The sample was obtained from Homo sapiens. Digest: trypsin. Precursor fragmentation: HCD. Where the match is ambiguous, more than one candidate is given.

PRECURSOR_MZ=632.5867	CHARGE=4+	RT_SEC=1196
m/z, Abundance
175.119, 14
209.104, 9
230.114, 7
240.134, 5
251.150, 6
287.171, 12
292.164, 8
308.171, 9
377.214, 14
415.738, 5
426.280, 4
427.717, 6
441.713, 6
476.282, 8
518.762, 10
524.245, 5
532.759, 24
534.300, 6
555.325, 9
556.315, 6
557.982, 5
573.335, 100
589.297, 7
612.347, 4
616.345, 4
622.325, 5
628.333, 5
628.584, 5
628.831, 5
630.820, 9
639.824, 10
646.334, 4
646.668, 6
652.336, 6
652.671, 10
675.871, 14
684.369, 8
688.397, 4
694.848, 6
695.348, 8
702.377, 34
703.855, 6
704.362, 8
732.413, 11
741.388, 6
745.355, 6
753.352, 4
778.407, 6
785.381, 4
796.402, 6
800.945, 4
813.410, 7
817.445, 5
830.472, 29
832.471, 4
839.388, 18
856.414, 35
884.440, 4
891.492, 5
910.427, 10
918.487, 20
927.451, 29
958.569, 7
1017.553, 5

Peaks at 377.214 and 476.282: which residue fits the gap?
The distance between the peaks is 99.068, which fits the residue mass of valine (V), 99.068.

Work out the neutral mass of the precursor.
2526.318 Da, found by subtracting 1.00728 from the m/z and multiplying the difference by 4.

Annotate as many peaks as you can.
175.12 -> y1 +R, 377.21 -> y3 +TT, 476.28 -> y4 +V, 573.34 -> y5 +P, 287.17 -> y5^2+, 702.38 -> y6 +E, 830.47 -> y7 +K, 415.74 -> y7^2+, 958.57 -> y8 +K, 675.87 -> y11^2+ +TQY, 732.41 -> y12^2+ +L, 800.95 -> y13^2+ +H, 534.30 -> y13^3+, 557.98 -> y14^3+ +A, 426.28 -> b3 +(+43.01)-RLL, 555.33 -> b4 +E, 612.35 -> b5 +G, 741.39 -> b6 +E, 856.41 -> b7 +D, 927.45 -> b8 +A, 532.76 -> b9^2+ +H, 589.30 -> b10^2+ +L, 639.82 -> b11^2+ +T, 703.86 -> b12^2+ +Q, 785.38 -> b13^2+ +Y, 652.34 -> b16^3+ +KKE, 684.37 -> y6-18, 616.35 -> y10-18^2+, 839.39 -> b7-17, 910.43 -> b8-17, 524.25 -> b9-17^2+, 630.82 -> b11-18^2+, 694.85 -> b12-18^2+, 628.33 -> prec-17^4+, 209.10 -> int AH, 230.11 -> int TQ, 251.15 -> int HL, 292.16 -> int YK, 628.58 -> prec-17^4+ iso1, 628.83 -> prec-17^4+ iso2, 652.67 -> b16^3+ iso1, 695.35 -> b12-18^2+ iso1, 704.36 -> b12^2+ iso1

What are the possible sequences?
1. (+43.01)-RLLEGEDAHLTQYKKEPVTTR - confident, 99%